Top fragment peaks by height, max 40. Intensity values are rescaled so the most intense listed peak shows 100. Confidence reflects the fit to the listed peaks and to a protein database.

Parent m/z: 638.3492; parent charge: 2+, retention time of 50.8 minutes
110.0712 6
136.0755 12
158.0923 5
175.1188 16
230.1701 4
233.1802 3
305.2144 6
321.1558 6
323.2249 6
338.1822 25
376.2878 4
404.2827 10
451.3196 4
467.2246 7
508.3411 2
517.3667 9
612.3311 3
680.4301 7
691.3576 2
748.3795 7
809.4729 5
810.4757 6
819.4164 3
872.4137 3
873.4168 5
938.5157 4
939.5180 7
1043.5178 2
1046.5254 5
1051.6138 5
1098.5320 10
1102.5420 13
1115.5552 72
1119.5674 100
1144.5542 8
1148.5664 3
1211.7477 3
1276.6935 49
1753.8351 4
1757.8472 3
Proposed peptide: [+304.2071]-VLYEEYR, probability 99%
Mods: a TMTpro tag on the N-terminus
Molecular formula: C53[13C]7H91N11[15N]2O17
Calculated mass: 1274.6831 Da
Mass error: +0.6 ppm
Matched intensity: 26%
Precursor neutral mass: 1274.684 Da
Order taken from the database: none
Fragment ions: 338.1822 is y2; 175.1188 is y1; 136.0755 is imm Y; 404.2827 is b1; 517.3667 is b2; 680.4301 is b3; 467.2246 is y3; 321.1558 is y2-NH3; 305.2144 is tag ion; 809.4729 is b4; 158.0923 is y1-NH3; 376.2878 is a1; 938.5157 is b5; 872.4137 is y6

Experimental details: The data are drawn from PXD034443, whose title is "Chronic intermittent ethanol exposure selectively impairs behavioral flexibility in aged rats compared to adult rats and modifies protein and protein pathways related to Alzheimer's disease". Organism: Rattus norvegicus. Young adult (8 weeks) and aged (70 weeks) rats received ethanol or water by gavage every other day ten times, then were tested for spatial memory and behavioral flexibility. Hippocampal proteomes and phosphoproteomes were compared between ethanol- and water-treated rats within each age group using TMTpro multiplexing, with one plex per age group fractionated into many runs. For digestion, trypsin was used. The instrument in this experiment was Q Exactive HF.